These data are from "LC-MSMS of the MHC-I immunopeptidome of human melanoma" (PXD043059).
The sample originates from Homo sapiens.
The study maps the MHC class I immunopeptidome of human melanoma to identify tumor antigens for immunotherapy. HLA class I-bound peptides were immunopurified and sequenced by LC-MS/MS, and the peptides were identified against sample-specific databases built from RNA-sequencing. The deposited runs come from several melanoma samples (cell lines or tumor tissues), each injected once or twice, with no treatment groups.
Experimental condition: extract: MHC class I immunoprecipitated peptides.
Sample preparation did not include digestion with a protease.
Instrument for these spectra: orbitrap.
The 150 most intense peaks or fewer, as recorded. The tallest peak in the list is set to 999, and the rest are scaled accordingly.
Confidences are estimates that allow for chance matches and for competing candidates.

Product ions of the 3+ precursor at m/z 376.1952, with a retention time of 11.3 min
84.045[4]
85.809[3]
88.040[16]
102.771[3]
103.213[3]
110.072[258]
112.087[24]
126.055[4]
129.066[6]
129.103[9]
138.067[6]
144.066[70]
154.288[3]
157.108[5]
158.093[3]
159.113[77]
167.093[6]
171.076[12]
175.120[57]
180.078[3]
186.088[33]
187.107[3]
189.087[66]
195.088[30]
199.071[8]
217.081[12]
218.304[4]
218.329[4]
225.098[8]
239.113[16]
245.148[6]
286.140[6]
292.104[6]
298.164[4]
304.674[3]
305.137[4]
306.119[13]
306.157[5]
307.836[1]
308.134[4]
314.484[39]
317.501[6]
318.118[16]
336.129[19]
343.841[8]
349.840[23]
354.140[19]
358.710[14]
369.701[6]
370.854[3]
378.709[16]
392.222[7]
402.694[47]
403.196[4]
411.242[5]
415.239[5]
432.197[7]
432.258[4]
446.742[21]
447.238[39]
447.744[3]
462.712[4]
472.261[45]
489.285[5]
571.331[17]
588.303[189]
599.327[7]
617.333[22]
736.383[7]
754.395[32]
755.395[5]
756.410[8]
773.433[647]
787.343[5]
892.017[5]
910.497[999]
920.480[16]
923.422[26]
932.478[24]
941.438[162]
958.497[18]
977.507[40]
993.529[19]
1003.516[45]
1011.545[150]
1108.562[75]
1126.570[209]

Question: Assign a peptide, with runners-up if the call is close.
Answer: DTHGQVGTRR (secure, 98%)

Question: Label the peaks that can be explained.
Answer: imm Q-17 84.045 | a1 88.040 | imm H 110.072 | imm R-17 112.087 | y1-18 157.108 | y1-17 158.093 | internal HG-28 167.093 | y1 175.120 | internal GQ 186.088 | a2 189.087 | internal HG 195.088 | b2-18 199.071 | b2 217.081 | internal TH 239.113 | y4^2 245.148 | b3-18 336.129 | b3 354.140 | y6^2 358.710 | y7-17^2 378.709 | y3-17 415.239 | y8-18^2 446.742 | y8-17^2 447.238 | y8-17^2 iso1 447.744 | y4-17 472.261 | y4 489.285 | y5-17 571.331 | y7-17 756.410 | y7 773.433 | y8 910.497 | y9-18 993.529 | y9 1011.545 | p 1126.570

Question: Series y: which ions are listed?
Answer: y1, y4, y6, y7, y8 and y9.

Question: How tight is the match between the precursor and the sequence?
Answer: Compared with the calculated m/z (376.1952), the error amounts to -0.1 ppm.